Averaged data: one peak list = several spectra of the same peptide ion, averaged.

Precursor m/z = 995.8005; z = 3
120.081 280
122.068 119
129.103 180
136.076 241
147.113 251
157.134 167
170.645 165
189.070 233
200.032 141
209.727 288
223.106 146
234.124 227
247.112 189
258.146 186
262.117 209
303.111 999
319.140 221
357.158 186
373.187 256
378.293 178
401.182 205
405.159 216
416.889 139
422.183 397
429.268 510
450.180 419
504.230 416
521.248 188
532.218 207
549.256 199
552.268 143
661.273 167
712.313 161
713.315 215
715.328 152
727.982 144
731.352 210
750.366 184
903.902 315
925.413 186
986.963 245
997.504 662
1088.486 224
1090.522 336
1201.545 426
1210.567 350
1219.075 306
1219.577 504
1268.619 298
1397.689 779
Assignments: {"b3": 303.111, "y11": 1397.689, "y20 2+ 13C": 1219.577, "y9": 1201.545, "b4": 450.180, "a4": 422.183, "y20-NH3 2+": 1210.567, "y18 2+": 1090.522, "y20 2+": 1219.075, "y21 2+": 1268.619, "imm. F": 120.081, "y1": 147.113, "imm. Y": 136.076, "b2": 189.070, "internal NF-CO": 234.124, "y8": 1088.486, "internal GNF": 319.140, "internal NF": 262.117, "b5-NH3": 532.218, "b5": 549.256, "a5": 521.248, "y7": 925.413, "y2-NH3": 258.146, "y1-H2O": 129.103, "b6-NH3": 661.273, "y5": 712.313, "y4": 552.268}
Plausible peptides:
* MGNFVEQSTLNETHPVIYNVC[Carbamidomethyl]NYQK, firm, 99%
Monoisotopic mass: 2984.3797 Da
Matched intensity: 60%
Cleavages seen: 12 of 24
Stretches of unproven order: M1-G2, E6-Q7, S8-H14, P15-V16, N19-V20, N22-Q24

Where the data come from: The sample is from Escherichia coli. Fragmentation technique: HCD.